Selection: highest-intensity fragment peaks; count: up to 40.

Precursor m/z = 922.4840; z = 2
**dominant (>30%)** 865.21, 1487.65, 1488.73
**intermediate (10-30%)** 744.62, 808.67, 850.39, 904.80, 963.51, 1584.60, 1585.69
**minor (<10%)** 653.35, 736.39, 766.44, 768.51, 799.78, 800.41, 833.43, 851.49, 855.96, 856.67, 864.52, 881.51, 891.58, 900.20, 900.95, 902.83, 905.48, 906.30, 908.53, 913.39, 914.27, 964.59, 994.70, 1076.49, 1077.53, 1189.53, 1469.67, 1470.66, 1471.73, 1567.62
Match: DLKPSNLLINSNC(+57.02)DLK 75%; or DIKPSNLLLNSNC(+57.02)DLK 25%
Neutral mass: 1842.953 Da
Interpreted peaks for the first candidate: 736.39 y_6, 744.62 y_13^2+, 768.51 b_7, 808.67 y_14^2+, 833.43 y_7-NH3, 850.39 y_7, 851.49 y_7 isotope, 864.52 b_8-NH3, 865.21 y_15^2+, 881.51 b_8, 913.39 p-H2O^2+, 963.51 y_8, 964.59 y_8 isotope, 994.70 b_9, 1076.49 y_9, 1077.53 y_9 isotope, 1189.53 y_10, 1487.65 y_13, 1488.73 y_13 isotope, 1567.62 b_14-NH3, 1584.60 b_14, 1585.69 b_14 isotope

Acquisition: The biological material was derived from Saccharomyces cerevisiae. Sample details: material: daughter cells; treatment: alpha-factor synchronization; time: one cell cycle after G1 release; fraction: fraction 11. Proteolytic enzyme: trypsin. What were the spectra measured on? LTQ Orbitrap. Low-resolution MS/MS; allow 0.5 m/z on fragment masses.